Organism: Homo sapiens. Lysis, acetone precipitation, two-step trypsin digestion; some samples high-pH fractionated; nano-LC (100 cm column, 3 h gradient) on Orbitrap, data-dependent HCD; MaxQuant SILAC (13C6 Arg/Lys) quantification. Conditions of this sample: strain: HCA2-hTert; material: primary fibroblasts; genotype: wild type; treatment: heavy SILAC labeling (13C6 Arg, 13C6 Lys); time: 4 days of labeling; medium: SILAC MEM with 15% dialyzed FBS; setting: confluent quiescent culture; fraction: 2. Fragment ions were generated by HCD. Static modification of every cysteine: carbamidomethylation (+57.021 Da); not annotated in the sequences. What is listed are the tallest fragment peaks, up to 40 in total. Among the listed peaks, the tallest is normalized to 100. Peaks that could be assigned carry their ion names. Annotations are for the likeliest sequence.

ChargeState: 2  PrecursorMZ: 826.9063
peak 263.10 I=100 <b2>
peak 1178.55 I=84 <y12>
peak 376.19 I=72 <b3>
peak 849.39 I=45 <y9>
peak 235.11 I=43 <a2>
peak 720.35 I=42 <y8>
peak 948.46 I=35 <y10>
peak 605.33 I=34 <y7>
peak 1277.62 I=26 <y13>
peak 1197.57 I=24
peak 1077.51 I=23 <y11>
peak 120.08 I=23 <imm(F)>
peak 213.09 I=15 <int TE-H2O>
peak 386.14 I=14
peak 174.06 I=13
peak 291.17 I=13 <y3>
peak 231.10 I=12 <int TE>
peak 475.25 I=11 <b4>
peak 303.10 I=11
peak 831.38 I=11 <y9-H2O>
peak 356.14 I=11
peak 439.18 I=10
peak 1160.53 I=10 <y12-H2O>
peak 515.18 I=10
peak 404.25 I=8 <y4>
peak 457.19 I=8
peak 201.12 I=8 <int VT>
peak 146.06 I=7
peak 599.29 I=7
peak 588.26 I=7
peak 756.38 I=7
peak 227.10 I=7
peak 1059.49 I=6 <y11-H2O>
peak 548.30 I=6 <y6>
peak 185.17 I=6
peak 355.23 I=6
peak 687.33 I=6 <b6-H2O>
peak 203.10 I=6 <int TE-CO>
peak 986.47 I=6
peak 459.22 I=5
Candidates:
- DFLVTEVEN[Deamidated]GGSLGSK: secure
Precursor error: +2.4 ppm
Protein: Pyruvate kinase PKM (PKM, P14618)
Residues: 191-206
Protein's organism: Homo sapiens
Measured neutral mass: 1651.798 Da